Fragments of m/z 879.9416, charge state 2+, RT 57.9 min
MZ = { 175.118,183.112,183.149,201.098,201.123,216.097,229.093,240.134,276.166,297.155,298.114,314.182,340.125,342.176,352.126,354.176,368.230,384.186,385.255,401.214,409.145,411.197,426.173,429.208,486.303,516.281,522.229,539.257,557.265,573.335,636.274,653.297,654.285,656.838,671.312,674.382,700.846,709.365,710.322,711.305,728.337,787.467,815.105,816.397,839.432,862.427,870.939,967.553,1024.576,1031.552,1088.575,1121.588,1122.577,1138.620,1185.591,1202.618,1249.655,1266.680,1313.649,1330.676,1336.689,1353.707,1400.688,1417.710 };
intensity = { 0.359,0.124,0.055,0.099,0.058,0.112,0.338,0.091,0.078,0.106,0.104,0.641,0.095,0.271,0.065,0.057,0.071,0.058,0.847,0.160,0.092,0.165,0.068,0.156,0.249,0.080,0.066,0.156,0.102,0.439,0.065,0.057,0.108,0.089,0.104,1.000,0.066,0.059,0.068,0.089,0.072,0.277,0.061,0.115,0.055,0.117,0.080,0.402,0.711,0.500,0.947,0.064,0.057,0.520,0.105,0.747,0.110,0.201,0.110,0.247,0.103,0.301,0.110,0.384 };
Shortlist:
* GGGGLSQNGPM[Oxidation]ITSTPIR - high
PTMs: oxidation on M11
Mass error: -2.5 ppm
Matched intensity: 88%
Protein: Kinesin heavy chain (P21613)
Protein positions: 943-960
Marked peaks: [(674.38, "y6"), (1088.58, "y10"), (385.26, "y3"), (1202.62, "y11"), (1024.58, "y10-CH4SO"), (314.18, "a5"), (1138.62, "y11-CH4SO"), (1031.55, "y9"), (573.34, "y5"), (967.55, "y9-CH4SO"), (1417.71, "y13"), (175.12, "y1"), (229.09, "b4"), (1353.71, "y13-CH4SO"), (787.47, "y7"), (342.18, "b5"), (486.30, "y4"), (1330.68, "y12"), (1266.68, "y12-CH4SO"), (411.20, "b6-H2O"), (401.21, "a6"), (429.21, "b6"), (539.26, "b7-H2O"), (183.11, "internal LS-H2O"), (216.10, "internal SQ"), (1400.69, "y13-NH3"), (1313.65, "y12-NH3"), (654.29, "b8-NH3"), (1185.59, "y11-NH3"), (671.31, "b8"), (557.27, "b7"), (201.10, "a4"), (711.31, "b9-NH3"), (656.84, "y12-H2O++"), (870.94, "precursor-H2O++"), (516.28, "y9++"), (728.34, "b9"), (368.23, "y3-NH3"), (710.32, "b9-H2O"), (700.85, "y13-NH3++"), (709.37, "y13++"), (201.12, "internal LS"), (653.30, "b8-H2O")]

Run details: Species listed for the study: Homo sapiens and Doryteuthis pealeii. Protease for the digest: trypsin. Fragmentation by HCD; spectra measured on Orbitrap Exploris 480.